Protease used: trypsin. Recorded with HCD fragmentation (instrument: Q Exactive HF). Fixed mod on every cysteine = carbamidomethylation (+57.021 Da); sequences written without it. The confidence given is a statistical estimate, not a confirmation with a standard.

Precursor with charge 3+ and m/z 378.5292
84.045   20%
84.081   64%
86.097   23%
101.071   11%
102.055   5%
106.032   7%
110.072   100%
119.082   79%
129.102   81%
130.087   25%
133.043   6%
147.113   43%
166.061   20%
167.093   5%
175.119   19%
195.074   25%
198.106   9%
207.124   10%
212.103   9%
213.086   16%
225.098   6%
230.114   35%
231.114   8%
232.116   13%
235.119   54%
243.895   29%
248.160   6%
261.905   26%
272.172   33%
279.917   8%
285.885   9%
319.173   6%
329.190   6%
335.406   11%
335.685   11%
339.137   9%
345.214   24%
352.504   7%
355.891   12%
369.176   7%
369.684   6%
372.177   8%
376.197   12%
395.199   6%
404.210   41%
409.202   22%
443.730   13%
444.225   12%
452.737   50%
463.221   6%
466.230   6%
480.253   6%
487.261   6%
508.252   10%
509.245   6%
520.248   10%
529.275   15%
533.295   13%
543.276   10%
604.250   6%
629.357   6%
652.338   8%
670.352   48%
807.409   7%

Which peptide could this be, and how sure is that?
  TQPHHSTPTK, 99%

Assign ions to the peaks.
84.045 [imm Q-17]; 84.081 [imm K-17]; 101.071 [imm Q]; 110.072 [imm H]; 129.102 [y1-18]; 130.087 [y1-17]; 147.113 [y1]; 212.103 [b2-18]; 213.086 [b2-17]; 230.114 [b2]; 248.160 [y2]; 335.685 [y6^2]; 345.214 [y3]; 372.177 [internal PHH]; 395.199 [y7-18^2]; 404.210 [y7^2]; 443.730 [y8-18^2]; 444.225 [y8-17^2]; 452.737 [y8^2]; 508.252 [y9-17^2]; 533.295 [y5]; 652.338 [y6-18]; 670.352 [y6]; 807.409 [y7]

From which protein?
General transcription factor 3C polypeptide 1 (GTF3C1, Q12789), residues 508 to 517.

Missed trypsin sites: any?
There are none.